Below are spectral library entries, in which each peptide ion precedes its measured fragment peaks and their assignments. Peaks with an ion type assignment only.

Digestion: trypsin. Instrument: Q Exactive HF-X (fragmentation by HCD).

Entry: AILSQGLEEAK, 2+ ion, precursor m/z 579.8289
102.057 226 imm. E
129.104 272 y1-18
130.088 219 y1-17
147.115 171 y1
157.136 999 a2
185.131 626 b2
200.142 221 y2-18
201.126 651 y2-17
218.153 233 y2
646.348 245 y6
757.381 159 y7-17
861.443 596 y8
974.531 432 y9
Confidence: near certain